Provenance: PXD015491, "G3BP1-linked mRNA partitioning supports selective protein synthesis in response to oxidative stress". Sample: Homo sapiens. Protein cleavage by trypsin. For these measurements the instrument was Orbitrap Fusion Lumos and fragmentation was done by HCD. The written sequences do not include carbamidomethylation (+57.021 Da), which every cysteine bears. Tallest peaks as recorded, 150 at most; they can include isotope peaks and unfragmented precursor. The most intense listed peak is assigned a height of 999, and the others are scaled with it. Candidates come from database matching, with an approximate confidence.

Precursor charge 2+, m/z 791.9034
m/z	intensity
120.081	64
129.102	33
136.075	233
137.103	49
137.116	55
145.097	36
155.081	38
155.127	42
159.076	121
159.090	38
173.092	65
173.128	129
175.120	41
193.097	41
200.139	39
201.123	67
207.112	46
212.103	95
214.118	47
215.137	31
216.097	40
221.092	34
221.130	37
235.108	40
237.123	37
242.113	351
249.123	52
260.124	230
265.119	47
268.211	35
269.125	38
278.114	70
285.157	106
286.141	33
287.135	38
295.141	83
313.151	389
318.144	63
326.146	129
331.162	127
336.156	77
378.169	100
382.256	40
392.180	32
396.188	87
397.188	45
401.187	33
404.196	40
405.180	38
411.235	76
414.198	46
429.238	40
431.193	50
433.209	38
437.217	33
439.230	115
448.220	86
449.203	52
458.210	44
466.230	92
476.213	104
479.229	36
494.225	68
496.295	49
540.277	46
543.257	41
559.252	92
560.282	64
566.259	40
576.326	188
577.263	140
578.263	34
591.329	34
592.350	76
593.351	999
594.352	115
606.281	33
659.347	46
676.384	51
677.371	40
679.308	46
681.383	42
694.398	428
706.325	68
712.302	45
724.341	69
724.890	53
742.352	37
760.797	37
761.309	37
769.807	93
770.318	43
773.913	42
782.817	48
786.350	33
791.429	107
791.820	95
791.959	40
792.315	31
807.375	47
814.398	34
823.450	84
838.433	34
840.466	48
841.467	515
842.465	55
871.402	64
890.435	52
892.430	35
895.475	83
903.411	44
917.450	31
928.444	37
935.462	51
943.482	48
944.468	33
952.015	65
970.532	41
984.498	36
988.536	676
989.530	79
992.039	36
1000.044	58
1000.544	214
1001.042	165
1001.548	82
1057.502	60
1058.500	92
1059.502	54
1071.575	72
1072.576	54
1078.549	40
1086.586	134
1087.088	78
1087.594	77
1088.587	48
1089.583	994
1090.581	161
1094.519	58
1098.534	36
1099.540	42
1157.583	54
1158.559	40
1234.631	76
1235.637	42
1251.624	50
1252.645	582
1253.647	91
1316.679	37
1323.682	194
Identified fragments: 155.127 [y1 +K[+8.0142]]; 268.211 [y2 +I]; 382.256 [y3 +N]; 496.295 [y4 +N]; 593.351 [y5 +P]; 694.398 [y6 +T]; 841.467 [y7 +F]; 988.536 [y8 +F]; 1089.583 [y9 +T]; 1252.645 [y10 +Y]; 1323.682 [y11 +A]; 159.076 [b2 +TG]; 260.124 [b3 +T]; 331.162 [b4 +A]; 494.225 [b5 +Y]; 137.116 [y1-H2O]; 576.326 [y5-NH3]; 676.384 [y6-H2O]; 677.371 [y6-NH3]; 823.450 [y7-H2O]; 970.532 [y8-H2O]; 1071.575 [y9-H2O]; 1234.631 [y10-H2O]; 242.113 [b3-H2O]; 313.151 [b4-H2O]; 476.213 [b5-H2O]; 577.263 [b6-H2O]; 871.402 [b8-H2O]; 466.230 [a5]; 145.097 [internal TA-CO]; 155.081 [internal TA-H2O]; 173.092 [internal TA]; 207.112 [internal AY-CO]; 212.103 [internal PN]; 221.130 [internal TF-CO]; 235.108 [internal AY]; 237.123 [internal YT-CO]; 249.123 [internal TF]; 265.119 [internal YT]; 318.144 [internal TAY-H2O]; 326.146 [internal PNN]; 336.156 [internal TAY]; 439.230 [internal PNNI]; 559.252 [internal YTFF]; 120.081 [immonium F]; 136.075 [immonium Y]; 578.263 [b6-H2O isotope]; 594.352 [y5 isotope]; 842.465 [y7 isotope]; 1072.576 [y9-H2O isotope]; 1090.581 [y9 isotope]; 1235.637 [y10-H2O isotope]; 1253.647 [y10 isotope]
Rank 1: TGTAYTFFTPNNIK[+8.0142]
Certainty: high, 99%
Mods: a heavy SILAC label on K14
Mass error: +0.2 ppm
Explained intensity: 62%
Bonds covered: 12 of 13
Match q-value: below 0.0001
From protein: Probable ATP-dependent RNA helicase DDX5 (DDX5, P17844)
Protein positions: 438-451
Protein's organism: Homo sapiens
Precursor neutral mass: 1581.792 Da